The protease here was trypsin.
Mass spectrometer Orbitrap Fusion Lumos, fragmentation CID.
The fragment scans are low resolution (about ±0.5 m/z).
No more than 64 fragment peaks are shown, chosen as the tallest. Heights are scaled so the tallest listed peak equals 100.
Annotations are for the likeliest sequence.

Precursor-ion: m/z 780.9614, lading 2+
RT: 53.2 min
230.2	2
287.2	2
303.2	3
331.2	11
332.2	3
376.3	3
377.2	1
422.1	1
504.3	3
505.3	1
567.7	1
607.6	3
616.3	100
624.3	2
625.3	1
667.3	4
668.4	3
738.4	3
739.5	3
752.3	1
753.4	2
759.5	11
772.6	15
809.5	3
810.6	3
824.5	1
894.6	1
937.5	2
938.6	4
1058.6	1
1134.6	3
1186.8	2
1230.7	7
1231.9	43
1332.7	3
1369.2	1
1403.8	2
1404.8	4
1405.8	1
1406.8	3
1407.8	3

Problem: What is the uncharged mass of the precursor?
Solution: The m/z less the proton mass (1.00728), all multiplied by 2, is 1559.908 Da.

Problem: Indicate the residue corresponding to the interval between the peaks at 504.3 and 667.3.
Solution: The spacing of 163.0 matches tyrosine (Y), whose residue mass is 163.1.

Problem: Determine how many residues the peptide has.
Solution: It has 10 residues.

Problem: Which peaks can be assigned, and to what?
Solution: 376.3 (y1 +K[TMT6plex]); 504.3 (y2 +Q); 667.3 (y3 +Y); 738.4 (y4 +A); 809.5 (y5 +A); 1230.7 (y9); 616.3 (y9^2); 331.2 (b1 +[TMT6plex]-T); 894.6 (b7); 303.2 (a1); 505.3 (y2 iso1)

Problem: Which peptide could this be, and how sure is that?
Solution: [TMT6plex]-TPPVQAAYQK[TMT6plex]
Reliability: 99%